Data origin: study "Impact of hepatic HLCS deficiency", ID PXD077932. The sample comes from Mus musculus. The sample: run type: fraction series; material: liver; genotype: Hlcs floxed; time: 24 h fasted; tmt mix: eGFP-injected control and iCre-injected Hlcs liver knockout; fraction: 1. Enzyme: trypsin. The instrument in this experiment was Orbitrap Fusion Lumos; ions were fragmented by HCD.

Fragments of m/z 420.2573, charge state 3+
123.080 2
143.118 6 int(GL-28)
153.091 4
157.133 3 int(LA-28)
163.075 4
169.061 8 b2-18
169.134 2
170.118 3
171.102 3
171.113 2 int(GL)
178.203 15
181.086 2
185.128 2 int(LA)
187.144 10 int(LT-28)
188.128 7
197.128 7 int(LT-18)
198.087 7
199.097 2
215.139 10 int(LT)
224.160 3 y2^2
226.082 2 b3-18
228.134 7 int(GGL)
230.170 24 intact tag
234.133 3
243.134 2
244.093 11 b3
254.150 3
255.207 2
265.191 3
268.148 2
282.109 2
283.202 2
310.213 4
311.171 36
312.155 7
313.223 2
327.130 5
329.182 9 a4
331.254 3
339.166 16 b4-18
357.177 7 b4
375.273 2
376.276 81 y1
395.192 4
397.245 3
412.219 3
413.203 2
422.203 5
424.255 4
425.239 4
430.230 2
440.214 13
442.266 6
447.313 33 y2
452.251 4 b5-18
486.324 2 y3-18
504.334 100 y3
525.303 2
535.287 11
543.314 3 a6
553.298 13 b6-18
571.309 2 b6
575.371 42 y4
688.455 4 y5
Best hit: EGGLLTLAGAK[+229.1629] (firm)
Modifications: a TMT 6/10/11-plex tag on K11
Theoretical neutral mass: 1257.7495 Da
Error: +0.4 ppm
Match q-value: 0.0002
Precursor neutral mass: 1257.750 Da